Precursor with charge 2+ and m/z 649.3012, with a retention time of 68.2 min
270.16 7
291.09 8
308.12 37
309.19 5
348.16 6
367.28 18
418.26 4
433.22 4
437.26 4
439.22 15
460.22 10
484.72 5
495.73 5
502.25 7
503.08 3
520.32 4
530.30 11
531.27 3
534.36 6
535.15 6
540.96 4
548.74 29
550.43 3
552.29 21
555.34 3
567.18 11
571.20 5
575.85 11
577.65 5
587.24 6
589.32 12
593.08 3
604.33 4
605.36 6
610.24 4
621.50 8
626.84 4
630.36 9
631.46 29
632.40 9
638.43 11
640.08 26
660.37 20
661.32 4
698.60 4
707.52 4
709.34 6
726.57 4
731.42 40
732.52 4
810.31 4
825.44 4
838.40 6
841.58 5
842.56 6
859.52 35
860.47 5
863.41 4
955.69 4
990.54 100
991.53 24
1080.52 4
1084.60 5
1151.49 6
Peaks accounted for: 460.22 (y4), 589.32 (y5 +E), 660.37 (y6 +A), 731.42 (y7 +A), 859.52 (y8 +Q), 990.54 (y9 +M), 495.73 (y9++), 575.85 (y10++ +C[Carbamidomethyl]), 308.12 (b2 +FC[Carbamidomethyl]), 439.22 (b3 +M), 567.18 (b4 +Q), 638.43 (b5 +A), 709.34 (b6 +A), 838.40 (b7 +E), 1080.52 (b9 +EL), 1151.49 (b10 +A), 291.09 (b2-NH3), 610.24 (a5), 810.31 (a7), 640.08 (precursor-H2O++), 661.32 (y6 13C), 732.52 (y7 13C), 860.47 (y8 13C), 991.53 (y9 13C)
Sequences that fit:
- FC[Carbamidomethyl]MQAAEELAK, 0.99
Chemical formula: C55H88N14O18S2 | Precursor error: +2.8 ppm | Precursor neutral mass: 1296.588 Da | Specificity: one end was not made by the enzyme

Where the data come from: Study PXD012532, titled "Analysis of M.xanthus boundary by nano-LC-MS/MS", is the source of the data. Sample species: Myxococcus xanthus DK 1622. Sample details: strain: DK1622; material: colony cells from interaction zone; medium: CTT agar (1.5%); pairing: wild type with wild type (non-boundary); genotype: wild type. The digest was prepared with trypsin. The instrument in this experiment was LTQ Orbitrap Velos; ions were fragmented by CID. Low-resolution MS/MS; allow 0.5 m/z on fragment masses.